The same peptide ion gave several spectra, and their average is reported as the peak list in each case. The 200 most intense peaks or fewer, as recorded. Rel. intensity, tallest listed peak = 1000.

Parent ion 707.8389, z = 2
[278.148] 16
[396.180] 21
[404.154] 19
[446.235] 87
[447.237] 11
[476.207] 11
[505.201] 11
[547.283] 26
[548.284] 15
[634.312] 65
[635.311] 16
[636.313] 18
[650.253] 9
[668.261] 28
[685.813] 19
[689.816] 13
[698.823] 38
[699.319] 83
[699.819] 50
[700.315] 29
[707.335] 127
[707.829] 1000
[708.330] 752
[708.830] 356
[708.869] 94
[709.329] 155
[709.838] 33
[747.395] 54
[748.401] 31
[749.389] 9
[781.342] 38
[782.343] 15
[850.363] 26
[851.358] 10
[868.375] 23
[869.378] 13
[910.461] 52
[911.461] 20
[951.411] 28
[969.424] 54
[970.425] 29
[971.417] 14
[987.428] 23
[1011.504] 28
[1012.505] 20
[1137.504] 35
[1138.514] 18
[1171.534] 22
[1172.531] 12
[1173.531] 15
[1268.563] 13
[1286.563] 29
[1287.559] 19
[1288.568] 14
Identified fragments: 278.15 (y(2) +MK), 446.24 (y(4) +PA), 547.28 (y(5) +T), 634.31 (y(6) +S), 747.40 (y(7) +L), 910.46 (y(8) +Y), 1011.50 (y(9) +T), 1171.53 (y(10) +C[Carbamidomethyl]), 1286.56 (y(11) +D), 404.15 (b(3) +KDC[Carbamidomethyl]), 505.20 (b(4) +T), 668.26 (b(5) +Y), 781.34 (b(6) +L), 868.38 (b(7) +S), 969.42 (b(8) +T), 1137.50 (b(10) +PA), 1268.56 (b(11) +M), 650.25 (b(5)-H2O), 850.36 (b(7)-H2O), 951.41 (b(8)-H2O), 476.21 (b(8)-H2O^2), 698.82 (precursor-H2O^2), 699.32 (precursor-NH3^2), 707.83 (precursor^2), 447.24 (y(4) iso1), 548.28 (y(5) iso1), 635.31 (y(6) iso1), 699.82 (precursor-NH3^2 iso1), 700.32 (precursor-NH3^2 iso2), 708.33 (precursor^2 iso1), 708.83 (precursor^2 iso2), 709.33 (precursor^2 iso3), 748.40 (y(7) iso1), 782.34 (b(6) iso1), 851.36 (b(7)-H2O iso1), 869.38 (b(7) iso1), 911.46 (y(8) iso1), 970.43 (b(8) iso1), 971.42 (b(8) iso2), 1012.51 (y(9) iso1), 1138.51 (b(10) iso1), 1172.53 (y(10) iso1), 1173.53 (y(10) iso2), 1287.56 (y(11) iso1), 1288.57 (y(11) iso2)
Plausible peptides:
- KDC[Carbamidomethyl]TYLSTPAMK: 99%
Backbone bonds with an ion: 10 of 11
Residues the ladder does not order: P9-A10

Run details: The analysed material came from Zea mays. Frag. method: CID.